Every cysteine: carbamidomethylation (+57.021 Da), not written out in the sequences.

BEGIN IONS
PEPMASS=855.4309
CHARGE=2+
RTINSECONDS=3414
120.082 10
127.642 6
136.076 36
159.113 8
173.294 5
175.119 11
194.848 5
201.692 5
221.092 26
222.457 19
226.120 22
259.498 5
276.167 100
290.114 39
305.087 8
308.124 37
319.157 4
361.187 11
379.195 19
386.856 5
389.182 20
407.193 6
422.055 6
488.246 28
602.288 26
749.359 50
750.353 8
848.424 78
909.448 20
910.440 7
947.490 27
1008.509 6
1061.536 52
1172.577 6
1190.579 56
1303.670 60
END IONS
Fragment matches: 175.119 y(1), 276.167 y(2), 488.246 y(4), 602.288 y(5), 749.359 y(6), 848.424 y(7), 947.490 y(8), 1061.536 y(9), 1190.579 y(10), 1303.670 y(11), 221.092 b(2), 308.124 b(3), 407.193 b(4), 1172.577 y(10)-H2O, 290.114 b(3)-H2O, 389.182 b(4)-H2O, 379.195 a(4), 361.187 int. VFN, 120.082 imm F, 136.076 imm Y
Top candidate: YGSVLENVVFNPDTR [near certain, 99%]
PTMs: none | Calculated mass: 1708.8420 Da | Error: +3.0 ppm | Backbone bonds with an ion: 12 of 14 | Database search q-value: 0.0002 | Species: Sordaria macrospora | Measured neutral mass: 1708.847 Da | Stretches of unproven order: Y1-G2, P12-D13

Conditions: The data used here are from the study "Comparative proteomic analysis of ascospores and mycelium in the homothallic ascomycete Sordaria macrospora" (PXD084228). Origin (species): Sordaria macrospora. Recorded for this sample: genotype: wild type; medium: SWG medium. Digested with trypsin. Spectra were recorded on Q Exactive HF using HCD fragmentation.